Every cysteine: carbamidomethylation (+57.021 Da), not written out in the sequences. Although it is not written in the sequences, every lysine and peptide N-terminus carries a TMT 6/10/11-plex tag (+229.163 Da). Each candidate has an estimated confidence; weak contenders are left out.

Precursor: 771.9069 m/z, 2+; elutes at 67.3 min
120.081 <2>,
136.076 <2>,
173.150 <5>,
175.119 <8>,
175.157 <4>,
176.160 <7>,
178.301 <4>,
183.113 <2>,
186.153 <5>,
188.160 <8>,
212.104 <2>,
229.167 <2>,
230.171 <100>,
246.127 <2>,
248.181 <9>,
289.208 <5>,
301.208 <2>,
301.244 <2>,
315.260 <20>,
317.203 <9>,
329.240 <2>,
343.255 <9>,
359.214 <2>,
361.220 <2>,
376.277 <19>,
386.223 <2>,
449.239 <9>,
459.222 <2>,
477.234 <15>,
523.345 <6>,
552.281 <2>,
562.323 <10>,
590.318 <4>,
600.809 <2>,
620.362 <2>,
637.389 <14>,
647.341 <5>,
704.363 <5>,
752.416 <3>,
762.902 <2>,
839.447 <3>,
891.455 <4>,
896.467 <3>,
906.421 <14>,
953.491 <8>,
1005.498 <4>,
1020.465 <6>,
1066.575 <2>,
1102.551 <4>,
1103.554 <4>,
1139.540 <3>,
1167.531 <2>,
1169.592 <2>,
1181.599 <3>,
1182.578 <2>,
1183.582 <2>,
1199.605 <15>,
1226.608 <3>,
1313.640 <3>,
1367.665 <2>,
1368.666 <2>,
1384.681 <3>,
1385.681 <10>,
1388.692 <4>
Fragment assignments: y1 +K (376.277), y2 +F (523.345), y3 +N (637.389), y4 +D (752.416), y5 +S (839.447), y6 +G (896.467), y7 +G (953.491), y8 +L (1066.575), y9 +C (1226.608), b1 +S (317.203), b2 +C (477.234), b3 +L (590.318), b4 +G (647.341), b5 +G (704.363), b7 +SD (906.421), b8 +N (1020.465), b9 +F (1167.531), y3-NH3 (620.362), b2-H2O (459.222), a1 (289.208), a2 (449.239), a3 (562.323), a9 (1139.540), parent-H2O 2+ (762.902), F immonium (120.081), tag ion (230.171)
Possible peptides:
#1 SCLGGSDNFK (99%)
PTMs: only the fixed ones | Matched intensity: 61% | Protein: Prostaglandin E synthase 3 (Ptges3, Q9R0Q7) | Location: 39-48 | Observed mass: 1541.799 Da | Order not shown by the fragments: none

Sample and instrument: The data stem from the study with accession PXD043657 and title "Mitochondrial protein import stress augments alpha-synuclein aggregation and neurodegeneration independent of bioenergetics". Organism: Mus musculus. Sample conditions: material: spinal cord, Triton X-100 insoluble fraction; extract: 0.5% Triton X-100 insoluble fraction. Enzyme: trypsin. MS/MS acquired on Orbitrap Fusion Lumos.